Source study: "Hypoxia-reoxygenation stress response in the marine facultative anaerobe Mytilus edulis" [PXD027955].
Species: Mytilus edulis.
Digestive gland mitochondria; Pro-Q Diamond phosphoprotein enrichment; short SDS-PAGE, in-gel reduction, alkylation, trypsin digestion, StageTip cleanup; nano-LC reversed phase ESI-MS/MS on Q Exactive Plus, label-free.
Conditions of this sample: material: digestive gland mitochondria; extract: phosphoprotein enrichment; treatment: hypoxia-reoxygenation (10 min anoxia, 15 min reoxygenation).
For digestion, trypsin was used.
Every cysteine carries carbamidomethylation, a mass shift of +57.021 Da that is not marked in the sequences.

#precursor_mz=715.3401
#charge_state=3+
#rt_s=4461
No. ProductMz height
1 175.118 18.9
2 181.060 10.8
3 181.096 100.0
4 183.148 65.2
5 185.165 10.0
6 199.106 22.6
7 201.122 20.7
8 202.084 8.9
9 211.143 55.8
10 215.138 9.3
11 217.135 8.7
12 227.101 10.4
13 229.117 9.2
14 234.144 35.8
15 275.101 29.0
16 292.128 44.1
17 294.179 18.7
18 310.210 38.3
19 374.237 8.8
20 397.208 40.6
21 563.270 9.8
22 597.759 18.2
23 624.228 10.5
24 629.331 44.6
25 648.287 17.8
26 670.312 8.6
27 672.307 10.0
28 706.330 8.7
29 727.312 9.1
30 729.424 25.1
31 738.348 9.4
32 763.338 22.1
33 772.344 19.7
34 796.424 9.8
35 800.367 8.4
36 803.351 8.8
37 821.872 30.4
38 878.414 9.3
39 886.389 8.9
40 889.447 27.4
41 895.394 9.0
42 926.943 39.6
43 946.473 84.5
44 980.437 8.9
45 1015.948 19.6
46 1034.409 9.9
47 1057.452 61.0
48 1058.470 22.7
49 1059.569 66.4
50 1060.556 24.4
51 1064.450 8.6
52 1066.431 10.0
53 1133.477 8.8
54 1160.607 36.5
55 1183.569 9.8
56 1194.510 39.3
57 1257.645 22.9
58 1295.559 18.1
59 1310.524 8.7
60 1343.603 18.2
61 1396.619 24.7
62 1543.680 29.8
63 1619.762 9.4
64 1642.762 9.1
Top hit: YQPIVFTTHGNSECIYSK, 99%
Mods: only the fixed ones | Calculated mass: 2143.0044 Da | Error: -2.8 ppm | Matched intensity: 38% | Backbone bonds with an ion: 12 of 17 | Residues the ladder does not order: Y1-Q2, G10-N11, S12-E13, C14-I15, S17-K18
Fragment annotation: y9+ 1057.452; b2+ 292.128; y3+ 397.208; y16++ 926.943; y10+ 1194.510; int PIV 310.210; y2+ 234.144; y14++ 821.872; y13+ 1543.680; b2-NH3+ 275.101; y12+ 1396.619; y3++ 199.106; y13-H2O++ 763.338; y13++ 772.344; y10++ 597.759; y11+ 1295.559; y11++ 648.287; y15++ 878.414; y14+ 1642.762; y7+ 886.389; y5+ 670.312